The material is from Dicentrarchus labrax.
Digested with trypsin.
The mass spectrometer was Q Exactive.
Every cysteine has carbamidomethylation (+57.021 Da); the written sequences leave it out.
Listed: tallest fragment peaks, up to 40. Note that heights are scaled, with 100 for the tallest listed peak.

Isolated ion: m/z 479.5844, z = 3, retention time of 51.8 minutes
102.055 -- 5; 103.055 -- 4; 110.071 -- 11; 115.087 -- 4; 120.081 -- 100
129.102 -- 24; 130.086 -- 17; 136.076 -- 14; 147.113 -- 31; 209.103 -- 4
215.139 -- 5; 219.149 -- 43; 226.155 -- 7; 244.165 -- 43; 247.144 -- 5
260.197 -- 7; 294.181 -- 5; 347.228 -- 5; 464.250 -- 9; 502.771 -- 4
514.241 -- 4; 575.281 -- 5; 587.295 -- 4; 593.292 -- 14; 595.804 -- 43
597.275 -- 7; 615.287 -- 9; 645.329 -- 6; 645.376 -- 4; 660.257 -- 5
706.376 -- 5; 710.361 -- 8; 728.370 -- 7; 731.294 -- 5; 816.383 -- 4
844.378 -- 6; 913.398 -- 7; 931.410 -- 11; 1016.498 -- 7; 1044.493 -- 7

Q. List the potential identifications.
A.
1. FVGESDRDALSLK: 99%

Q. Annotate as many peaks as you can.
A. 120.081 immonium F | 219.149 a_2 | 595.804 y_11^2+ | 147.113 y_1 | 129.102 y_1-H2O | 130.086 y_1-NH3 | 260.197 y_2 | 247.144 b_2 | 347.228 y_3 | 102.055 immonium E | 502.771 y_9^2+ | 587.295 y_11-NH3^2+

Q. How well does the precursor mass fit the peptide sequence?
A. m/z (calc) = 479.5842; error = +0.5 ppm.

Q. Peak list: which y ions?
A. y1, y2, y3, y9 and y11.